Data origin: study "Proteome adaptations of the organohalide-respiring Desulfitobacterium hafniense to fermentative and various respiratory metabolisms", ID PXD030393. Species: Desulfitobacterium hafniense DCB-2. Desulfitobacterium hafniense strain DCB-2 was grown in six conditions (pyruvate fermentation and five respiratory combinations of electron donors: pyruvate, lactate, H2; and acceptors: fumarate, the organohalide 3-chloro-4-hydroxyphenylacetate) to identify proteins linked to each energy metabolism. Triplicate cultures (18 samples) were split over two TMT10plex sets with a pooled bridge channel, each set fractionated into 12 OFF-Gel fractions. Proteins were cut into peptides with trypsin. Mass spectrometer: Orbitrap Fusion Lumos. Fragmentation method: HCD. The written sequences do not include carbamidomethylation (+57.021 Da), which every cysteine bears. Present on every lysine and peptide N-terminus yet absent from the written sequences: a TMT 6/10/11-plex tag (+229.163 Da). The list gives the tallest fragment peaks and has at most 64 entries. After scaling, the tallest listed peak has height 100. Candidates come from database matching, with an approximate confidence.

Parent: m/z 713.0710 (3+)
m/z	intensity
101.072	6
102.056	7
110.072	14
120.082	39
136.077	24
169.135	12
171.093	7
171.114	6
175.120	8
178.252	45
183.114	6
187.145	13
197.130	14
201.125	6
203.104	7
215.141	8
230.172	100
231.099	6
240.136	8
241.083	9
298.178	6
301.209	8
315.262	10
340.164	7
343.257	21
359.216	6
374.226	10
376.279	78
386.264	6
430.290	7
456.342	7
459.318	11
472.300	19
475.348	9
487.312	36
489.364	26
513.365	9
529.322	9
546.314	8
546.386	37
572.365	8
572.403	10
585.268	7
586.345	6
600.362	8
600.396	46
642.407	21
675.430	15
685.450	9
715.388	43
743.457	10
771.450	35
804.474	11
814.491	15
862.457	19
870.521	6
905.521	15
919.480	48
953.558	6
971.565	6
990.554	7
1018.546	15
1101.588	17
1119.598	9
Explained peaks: immonium Q at 101.072 | immonium E at 102.056 | immonium F at 120.082 | internal GI at 171.114 | internal VT-H2O at 183.114 | internal TI-CO at 187.145 | internal TI-H2O at 197.130 | internal VT at 201.125 | internal TE-CO at 203.104 | internal TI at 215.141 | tag ion at 230.172 | internal TE at 231.099 | a1 at 315.262 | b1 at 343.257 | y1 at 376.279 | b2 at 472.300 | y2 at 489.364 | y3 at 546.386 | a3 at 572.365 | b3 at 600.362 | y4 at 675.430 | b4 at 715.388 | y5 at 804.474 | b5 at 862.457 | y6 at 905.521 | b6 at 919.480 | a7 at 990.554 | b7 at 1018.546 | b8-H2O at 1101.588 | b8 at 1119.598
What it could be:
  IEQDFGVTITEEGIK: 0.99
PTMs: only the fixed ones
Mass error: +9.0 ppm
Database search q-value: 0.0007
Neutral mass: 2136.191 Da
Stretches of unproven order: none